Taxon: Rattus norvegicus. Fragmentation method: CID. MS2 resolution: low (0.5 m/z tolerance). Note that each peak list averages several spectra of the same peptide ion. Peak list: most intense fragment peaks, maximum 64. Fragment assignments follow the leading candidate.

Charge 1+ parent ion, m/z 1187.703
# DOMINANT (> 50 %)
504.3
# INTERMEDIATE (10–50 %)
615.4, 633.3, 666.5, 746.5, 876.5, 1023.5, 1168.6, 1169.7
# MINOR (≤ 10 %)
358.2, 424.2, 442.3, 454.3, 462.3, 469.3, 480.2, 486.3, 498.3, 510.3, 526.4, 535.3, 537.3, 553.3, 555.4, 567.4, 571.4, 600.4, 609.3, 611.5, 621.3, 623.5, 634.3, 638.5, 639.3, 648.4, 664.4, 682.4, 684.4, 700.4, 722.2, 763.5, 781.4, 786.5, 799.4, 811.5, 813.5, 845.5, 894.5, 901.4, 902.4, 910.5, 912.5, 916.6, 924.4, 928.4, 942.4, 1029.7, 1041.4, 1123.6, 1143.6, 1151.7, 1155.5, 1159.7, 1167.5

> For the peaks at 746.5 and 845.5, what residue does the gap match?
The gap is 99.0, which matches valine (V), residue mass 99.1.

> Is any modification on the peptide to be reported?
No modification to report.

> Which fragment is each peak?
y4+	504.3
y5+	633.3
y6+	746.5
y7+	845.5
y8+	916.6
y5-H2O+	615.4
b5-H2O+	424.2
b6-H2O+	537.3
b7-H2O+	666.5
b9-H2O+	876.5
b10-H2O+	1023.5
p-H2O+	1169.7
y5+ isotope	634.3

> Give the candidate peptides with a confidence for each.
GTIAVIEPIFK
Assignment confidence: 99%

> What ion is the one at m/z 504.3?
m/z 504.3 = y4+; the last 4 residues (PIFK), charge 1+.